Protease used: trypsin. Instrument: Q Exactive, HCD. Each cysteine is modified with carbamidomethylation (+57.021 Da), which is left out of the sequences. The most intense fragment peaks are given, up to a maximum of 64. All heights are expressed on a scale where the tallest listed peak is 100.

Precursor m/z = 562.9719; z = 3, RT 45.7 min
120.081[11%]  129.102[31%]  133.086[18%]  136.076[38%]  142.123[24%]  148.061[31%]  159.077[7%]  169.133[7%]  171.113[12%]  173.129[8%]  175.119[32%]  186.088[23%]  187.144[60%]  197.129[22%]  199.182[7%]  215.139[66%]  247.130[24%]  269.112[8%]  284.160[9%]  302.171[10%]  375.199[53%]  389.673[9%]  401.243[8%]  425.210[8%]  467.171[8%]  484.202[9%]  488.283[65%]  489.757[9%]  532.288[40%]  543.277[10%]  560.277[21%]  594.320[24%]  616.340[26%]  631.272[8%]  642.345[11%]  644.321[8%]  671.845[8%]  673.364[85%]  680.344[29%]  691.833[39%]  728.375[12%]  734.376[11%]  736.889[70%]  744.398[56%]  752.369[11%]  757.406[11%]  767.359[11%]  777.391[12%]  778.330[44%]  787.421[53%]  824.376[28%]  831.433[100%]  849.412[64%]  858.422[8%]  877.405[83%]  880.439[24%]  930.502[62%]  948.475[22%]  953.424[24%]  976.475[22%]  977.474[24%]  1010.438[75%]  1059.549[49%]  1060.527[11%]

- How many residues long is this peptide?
  16 amino acid residues.

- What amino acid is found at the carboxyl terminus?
  It is arginine (R).

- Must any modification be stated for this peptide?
  No, nothing to report.

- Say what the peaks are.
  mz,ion
159.077,int(SA)
171.113,int(LG)
175.119,y1
186.088,int(GQ)
187.144,a2
197.129,b2-H2O
215.139,b2
375.199,y3
488.283,y4
594.320,y11(2+)
616.340,y5
673.364,y6
680.344,y13(2+)
728.375,y14-NH3(2+)
736.889,y14(2+)
744.398,y7
757.406,b7
787.421,y15(2+)
831.433,y8
930.502,y9
1059.549,y10

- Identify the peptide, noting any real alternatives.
  * ITLGDKEVSAGQLAER: 99%